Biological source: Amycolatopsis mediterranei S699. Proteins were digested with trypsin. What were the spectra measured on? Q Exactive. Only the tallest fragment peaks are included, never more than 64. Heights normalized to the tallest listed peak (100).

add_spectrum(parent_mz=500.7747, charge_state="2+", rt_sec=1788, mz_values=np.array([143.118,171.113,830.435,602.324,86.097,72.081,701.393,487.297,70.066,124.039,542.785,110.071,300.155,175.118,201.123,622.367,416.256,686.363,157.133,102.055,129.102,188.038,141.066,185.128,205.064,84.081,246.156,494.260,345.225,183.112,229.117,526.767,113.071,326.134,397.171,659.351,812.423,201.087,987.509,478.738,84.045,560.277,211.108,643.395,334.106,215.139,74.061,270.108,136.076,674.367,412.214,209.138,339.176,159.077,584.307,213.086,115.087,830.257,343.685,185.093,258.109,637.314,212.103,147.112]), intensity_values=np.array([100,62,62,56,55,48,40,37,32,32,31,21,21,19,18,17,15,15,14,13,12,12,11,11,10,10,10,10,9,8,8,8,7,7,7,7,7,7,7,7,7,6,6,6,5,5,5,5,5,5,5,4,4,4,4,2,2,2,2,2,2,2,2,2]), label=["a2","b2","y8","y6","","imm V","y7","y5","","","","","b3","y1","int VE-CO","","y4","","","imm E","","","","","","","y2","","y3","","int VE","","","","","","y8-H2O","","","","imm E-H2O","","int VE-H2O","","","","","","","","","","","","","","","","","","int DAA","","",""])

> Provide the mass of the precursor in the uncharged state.
With 1.00728 as the proton mass, (m/z − 1.00728) × 2 = 999.535 Da.

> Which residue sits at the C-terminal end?
Arginine [R].

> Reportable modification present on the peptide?
No modifications to list.

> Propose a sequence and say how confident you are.
#1 AVEVDAAVAR	confident, 99%

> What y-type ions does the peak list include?
y1, y2, y3, y4, y5, y6, y7 and y8.

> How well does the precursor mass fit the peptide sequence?
Expected m/z 500.7747; deviation -0.1 ppm.

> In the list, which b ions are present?
b2 and b3.

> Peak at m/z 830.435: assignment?
What appears at m/z 830.435 is y8, namely the last 8 residues (EVDAAVAR), charge 1+.